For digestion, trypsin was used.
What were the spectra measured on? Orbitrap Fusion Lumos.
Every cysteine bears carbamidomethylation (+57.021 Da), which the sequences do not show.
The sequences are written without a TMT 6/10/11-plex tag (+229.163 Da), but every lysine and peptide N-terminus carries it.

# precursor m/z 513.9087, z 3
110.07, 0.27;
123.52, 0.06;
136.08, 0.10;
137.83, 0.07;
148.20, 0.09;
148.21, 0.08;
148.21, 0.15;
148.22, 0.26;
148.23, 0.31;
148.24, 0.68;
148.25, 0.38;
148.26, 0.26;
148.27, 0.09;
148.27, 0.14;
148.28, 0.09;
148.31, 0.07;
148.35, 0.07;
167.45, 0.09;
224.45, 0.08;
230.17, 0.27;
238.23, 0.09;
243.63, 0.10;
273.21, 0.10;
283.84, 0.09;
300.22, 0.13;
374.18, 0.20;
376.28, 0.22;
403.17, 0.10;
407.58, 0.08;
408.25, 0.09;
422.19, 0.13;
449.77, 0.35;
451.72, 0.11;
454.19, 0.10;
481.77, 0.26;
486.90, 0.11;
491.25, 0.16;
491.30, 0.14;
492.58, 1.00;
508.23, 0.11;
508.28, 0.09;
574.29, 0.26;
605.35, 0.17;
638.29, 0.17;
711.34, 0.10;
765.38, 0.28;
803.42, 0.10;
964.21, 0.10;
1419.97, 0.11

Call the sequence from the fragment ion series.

Taking the precursor at m/z 513.9087 with its charge of 3+, we get a neutral mass of 1538.704 Da.

Starting from water plus a proton (19.018), the y series reads from the C-terminus:
y1 376.28: +357.26 = K(+229.16)
y2 491.30: +115.02 = D
y3 605.35: +114.05 = N
y4 765.38: +160.03 = C(+57.02)
Remaining mass between the last y ion and MH+: 774.33 = an unread stretch

The b-ion series, read from the N-terminus, with a start of 1.007 (one proton):
b2 491.25: +490.24 = possibly C(+57.02) + T, or M(+15.99) + N, after taking off the terminal +229.16 (order not shown)
b3 638.29: +147.04 = M(+15.99)

From b 638.29, y 765.38 and the neutral mass: 137.05 = H

Reading, N- to C-terminus: [gap 490.24]M(+15.99)HCNDK (unresolved stretches are given as masses).

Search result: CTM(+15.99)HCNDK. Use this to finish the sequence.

490.24 = (+229.16)-C(+57.02)T (calculated 490.241)
Whole peptide: calculated 1538.705 Da, measured 1538.704.

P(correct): 99%
Peaks accounted for: prec-CH4SO^3+ = 492.58, y4 = 765.38, cleaved tag = 230.17, immonium H = 110.07, b3-CH4SO = 574.29, y1 = 376.28, y3 = 605.35, b3 = 638.29, b2 = 491.25, y2 = 491.30, prec-NH3^3+ = 508.23, y5^2+ = 451.72